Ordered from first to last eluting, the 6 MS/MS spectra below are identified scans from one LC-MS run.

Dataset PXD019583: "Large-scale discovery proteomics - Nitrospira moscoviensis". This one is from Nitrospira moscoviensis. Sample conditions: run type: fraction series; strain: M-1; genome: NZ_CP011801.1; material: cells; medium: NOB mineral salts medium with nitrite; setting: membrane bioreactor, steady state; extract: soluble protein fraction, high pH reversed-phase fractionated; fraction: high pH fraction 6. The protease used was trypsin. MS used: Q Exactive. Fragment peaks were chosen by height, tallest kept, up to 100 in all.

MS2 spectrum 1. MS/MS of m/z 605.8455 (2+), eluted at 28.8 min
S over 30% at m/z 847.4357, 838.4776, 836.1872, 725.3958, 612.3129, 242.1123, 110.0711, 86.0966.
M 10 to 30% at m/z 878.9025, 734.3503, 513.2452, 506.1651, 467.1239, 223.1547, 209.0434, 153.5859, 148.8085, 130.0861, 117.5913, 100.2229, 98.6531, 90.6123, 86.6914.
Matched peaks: 513.25 -> y5+; 612.31 -> y6+ +V; 725.40 -> y7+ +I; 838.48 -> y8+ +L; 242.11 -> b3-H2O+; 86.10 -> imm L/I; 110.07 -> imm H
ID: TTGLLIVGHGSR - highly likely, 90%

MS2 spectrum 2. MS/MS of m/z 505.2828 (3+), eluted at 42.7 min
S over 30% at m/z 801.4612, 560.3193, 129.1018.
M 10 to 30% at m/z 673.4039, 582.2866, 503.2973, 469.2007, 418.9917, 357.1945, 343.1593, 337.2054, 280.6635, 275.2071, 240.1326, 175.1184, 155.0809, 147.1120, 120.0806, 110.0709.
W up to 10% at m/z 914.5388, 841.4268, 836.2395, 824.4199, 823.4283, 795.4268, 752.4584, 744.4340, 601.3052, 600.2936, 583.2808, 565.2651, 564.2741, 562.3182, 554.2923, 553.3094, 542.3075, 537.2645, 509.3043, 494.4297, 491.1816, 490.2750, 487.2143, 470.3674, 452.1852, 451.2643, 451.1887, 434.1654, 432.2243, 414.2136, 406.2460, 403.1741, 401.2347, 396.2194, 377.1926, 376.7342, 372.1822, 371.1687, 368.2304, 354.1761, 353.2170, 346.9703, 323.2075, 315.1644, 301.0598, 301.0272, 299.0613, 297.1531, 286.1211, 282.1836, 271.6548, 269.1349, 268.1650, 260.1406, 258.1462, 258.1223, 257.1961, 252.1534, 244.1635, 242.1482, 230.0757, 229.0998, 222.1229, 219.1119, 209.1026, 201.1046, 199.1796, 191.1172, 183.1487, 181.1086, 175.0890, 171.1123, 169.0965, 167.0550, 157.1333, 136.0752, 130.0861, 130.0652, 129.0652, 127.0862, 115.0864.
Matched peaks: 147.11 -> y1+ +K; 275.21 -> y2+ +K; 406.25 -> y3+ +M; 503.30 -> y4+ +P; 252.15 -> y4++; 560.32 -> y5+ +G; 280.66 -> y5++; 673.40 -> y6+ +L; 337.21 -> y6++; 744.43 -> y7+ +A; 801.46 -> y8+ +G; 401.23 -> y8++; 914.54 -> y9+ +L; 258.15 -> b2+ +EK; 372.18 -> b3+ +N; 487.21 -> b4+ +D; 600.29 -> b5+ +L; 357.19 -> b6++ +L; 841.43 -> b8+ +GA; 129.10 -> y1-H2O+; 130.09 -> y1-NH3+; 257.20 -> y2-H2O+; 240.13 -> b2-H2O+; 354.18 -> b3-H2O+; 469.20 -> b4-H2O+; 582.29 -> b5-H2O+; 377.19 -> b7-NH3++; 823.43 -> b8-H2O+; 824.42 -> b8-NH3+; 127.09 -> internal GP-CO; 129.07 -> internal GA; 155.08 -> internal GP; 171.11 -> internal LG; 201.10 -> internal PM-CO; 229.10 -> internal PM; 230.08 -> internal ND; 242.15 -> internal LGA; 260.14 -> internal MK; 268.17 -> internal LGP; 286.12 -> internal GPM; 343.16 -> internal NDL; 414.21 -> internal GPMK
ID: EKNDLLGALGPMKK - almost certain, 99%

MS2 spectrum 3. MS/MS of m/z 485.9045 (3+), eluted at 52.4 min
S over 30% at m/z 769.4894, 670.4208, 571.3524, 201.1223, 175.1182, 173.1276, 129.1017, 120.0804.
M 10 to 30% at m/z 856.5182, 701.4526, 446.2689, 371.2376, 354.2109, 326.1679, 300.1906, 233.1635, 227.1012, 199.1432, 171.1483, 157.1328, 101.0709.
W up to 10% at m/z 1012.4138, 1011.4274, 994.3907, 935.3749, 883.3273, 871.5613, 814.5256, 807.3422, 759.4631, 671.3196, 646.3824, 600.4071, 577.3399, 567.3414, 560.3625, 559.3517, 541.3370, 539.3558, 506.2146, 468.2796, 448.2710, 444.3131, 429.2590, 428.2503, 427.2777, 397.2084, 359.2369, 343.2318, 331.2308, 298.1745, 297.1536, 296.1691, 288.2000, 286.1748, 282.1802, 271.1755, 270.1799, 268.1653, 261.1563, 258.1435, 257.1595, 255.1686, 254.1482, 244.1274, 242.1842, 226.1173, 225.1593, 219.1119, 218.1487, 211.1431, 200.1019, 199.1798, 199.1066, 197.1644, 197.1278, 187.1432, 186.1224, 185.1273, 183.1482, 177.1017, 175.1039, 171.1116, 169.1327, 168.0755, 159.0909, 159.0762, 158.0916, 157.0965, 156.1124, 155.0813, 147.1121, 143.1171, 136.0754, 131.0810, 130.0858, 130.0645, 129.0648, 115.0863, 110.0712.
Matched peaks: 147.11 -> y1+ +K; 131.08 -> y2++ +N; 807.34 -> y6+; 1011.43 -> y8+ +GF; 506.21 -> y8++; 261.16 -> b2+ +LF; 129.10 -> y1-H2O+; 130.09 -> y1-NH3+; 244.13 -> y2-NH3+; 994.39 -> y8-NH3+; 233.16 -> a2+; 120.08 -> imm F
ID: LFAIGFC[Carbamidomethyl]DRDNK - highly likely, 90%
Probably co-isolated: KLPEVAGAQGKPLSISALR, 4+, precursor 484.54. Ions: 175.12 -> y1+; 242.18 -> b2+; 288.20 -> y2+; 359.24 -> y3+; 446.27 -> y4+; 468.28 -> b4+; 559.35 -> y5+; 646.38 -> y6+; 856.52 -> y8+

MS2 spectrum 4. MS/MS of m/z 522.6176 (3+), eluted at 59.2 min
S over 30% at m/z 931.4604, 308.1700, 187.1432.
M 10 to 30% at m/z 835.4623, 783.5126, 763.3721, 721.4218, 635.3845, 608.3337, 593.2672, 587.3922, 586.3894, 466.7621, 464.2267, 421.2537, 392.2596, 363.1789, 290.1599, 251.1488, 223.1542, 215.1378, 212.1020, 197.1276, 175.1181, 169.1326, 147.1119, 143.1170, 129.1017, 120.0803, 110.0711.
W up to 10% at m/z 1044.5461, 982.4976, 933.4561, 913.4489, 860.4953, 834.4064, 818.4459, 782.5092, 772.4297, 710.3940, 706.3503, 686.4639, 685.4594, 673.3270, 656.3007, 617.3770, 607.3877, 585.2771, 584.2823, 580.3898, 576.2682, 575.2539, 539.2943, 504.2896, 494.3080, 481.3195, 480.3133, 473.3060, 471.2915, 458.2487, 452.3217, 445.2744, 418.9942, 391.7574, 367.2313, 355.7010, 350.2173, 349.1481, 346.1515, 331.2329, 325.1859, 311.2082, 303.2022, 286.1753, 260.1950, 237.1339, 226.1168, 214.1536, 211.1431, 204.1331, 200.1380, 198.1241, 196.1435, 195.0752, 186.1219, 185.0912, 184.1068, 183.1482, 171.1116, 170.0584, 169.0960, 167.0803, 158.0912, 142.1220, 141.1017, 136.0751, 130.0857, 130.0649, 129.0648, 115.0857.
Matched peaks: 175.12 -> y1+ +R; 363.18 -> y3+ +GM; 464.23 -> y4+ +T; 593.27 -> y5+ +E; 706.35 -> y6+ +I; 763.37 -> y7+ +G; 834.41 -> y8+ +A; 931.46 -> y9+ +P; 1044.55 -> y10+ +I; 215.14 -> b2+ +TI; 286.18 -> b3+ +A; 635.38 -> b6+ +VHI; 860.50 -> b9+ +PAG; 158.09 -> y1-NH3+; 346.15 -> y3-NH3+; 575.25 -> y5-H2O+; 913.45 -> y9-H2O+; 197.13 -> b2-H2O+; 367.23 -> b4-H2O+; 504.29 -> b5-H2O+; 617.38 -> b6-H2O+; 187.14 -> a2+; 607.39 -> a6+; 226.12 -> internal PAG; 308.17 -> internal AVH; 350.22 -> internal VHI; 421.25 -> internal IAVH; 110.07 -> imm H
ID: TIAVHIPAGIETGMR - almost certain, 99%
Probably co-isolated: LPNIYNALK, 2+, precursor 523.30. Ions: 147.11 -> y1+; 211.14 -> b2+; 260.20 -> y2+; 325.19 -> b3+; 331.23 -> y3+; 445.27 -> y4+; 608.33 -> y5+; 721.42 -> y6+; 835.46 -> y7+

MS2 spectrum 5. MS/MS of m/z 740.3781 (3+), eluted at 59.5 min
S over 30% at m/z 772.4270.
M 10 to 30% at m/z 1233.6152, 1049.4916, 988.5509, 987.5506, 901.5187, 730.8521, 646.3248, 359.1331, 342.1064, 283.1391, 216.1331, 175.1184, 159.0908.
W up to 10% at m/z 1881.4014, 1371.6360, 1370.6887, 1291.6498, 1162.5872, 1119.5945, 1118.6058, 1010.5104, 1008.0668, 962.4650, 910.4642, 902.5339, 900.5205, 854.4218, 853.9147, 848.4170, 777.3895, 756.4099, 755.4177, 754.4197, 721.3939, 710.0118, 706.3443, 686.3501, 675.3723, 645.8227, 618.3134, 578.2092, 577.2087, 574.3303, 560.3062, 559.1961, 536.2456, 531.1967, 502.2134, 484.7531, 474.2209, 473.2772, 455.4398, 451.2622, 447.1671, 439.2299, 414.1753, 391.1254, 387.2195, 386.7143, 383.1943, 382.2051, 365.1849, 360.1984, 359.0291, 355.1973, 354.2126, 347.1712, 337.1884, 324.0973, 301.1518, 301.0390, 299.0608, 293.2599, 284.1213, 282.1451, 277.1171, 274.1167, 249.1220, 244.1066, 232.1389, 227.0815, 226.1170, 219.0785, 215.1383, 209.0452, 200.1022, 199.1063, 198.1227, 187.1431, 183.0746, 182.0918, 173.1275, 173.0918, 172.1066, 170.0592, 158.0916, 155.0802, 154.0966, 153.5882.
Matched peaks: 175.12 -> y1+ +R; 536.25 -> y4+ +MTE; 706.34 -> y6+ +AV; 777.39 -> y7+ +A; 848.42 -> y8+ +A; 962.47 -> y9+ +N; 1049.49 -> y10+ +S; 1162.59 -> y11+ +L; 1233.62 -> y12+ +A; 1370.69 -> y13+ +H; 853.91 -> y17++; 910.46 -> y18++ +I; 1010.51 -> y20++ +TV; 200.10 -> b2+ +QA; 301.15 -> b3+ +T; 686.35 -> b14++; 158.09 -> y1-NH3+; 182.09 -> b2-H2O+; 183.07 -> b2-NH3+; 283.14 -> b3-H2O+; 284.12 -> b3-NH3+; 382.21 -> b4-H2O+; 383.19 -> b4-NH3+; 484.75 -> b10-H2O++; 172.11 -> a2+; 854.42 -> y17++ M+1
ID: QATVIAAGHHALSNAAAVMTER - almost certain, 99%

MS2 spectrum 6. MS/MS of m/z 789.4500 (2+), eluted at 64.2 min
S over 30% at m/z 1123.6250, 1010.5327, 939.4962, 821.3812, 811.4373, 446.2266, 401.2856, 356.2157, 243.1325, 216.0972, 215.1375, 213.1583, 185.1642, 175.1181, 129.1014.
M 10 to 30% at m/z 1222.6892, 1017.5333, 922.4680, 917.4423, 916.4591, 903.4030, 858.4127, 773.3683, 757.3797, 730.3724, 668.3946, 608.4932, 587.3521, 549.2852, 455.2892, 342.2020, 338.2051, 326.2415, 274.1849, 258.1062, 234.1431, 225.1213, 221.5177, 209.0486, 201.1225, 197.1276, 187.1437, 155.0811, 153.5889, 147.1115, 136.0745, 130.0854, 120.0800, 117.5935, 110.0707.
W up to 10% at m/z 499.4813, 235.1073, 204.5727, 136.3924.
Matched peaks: 175.12 -> y1+ +R; 401.29 -> y3+ +LI; 587.35 -> y5+ +AD; 811.44 -> y7+ +SH; 939.50 -> y8+ +Q; 1010.53 -> y9+ +A; 1123.63 -> y10+ +L; 1222.69 -> y11+ +V; 668.39 -> y12++ +L; 243.13 -> b2+ +EL; 356.22 -> b3+ +L; 455.29 -> b4+ +V; 922.47 -> y8-NH3+; 225.12 -> b2-H2O+; 338.21 -> b3-H2O+; 215.14 -> a2+; 185.16 -> internal LV-CO; 213.16 -> internal LV; 216.10 -> internal QS; 326.24 -> internal LLV; 342.20 -> internal DLI; 110.07 -> imm H
ID: ELLVLAQSHADLIR - almost certain, 99%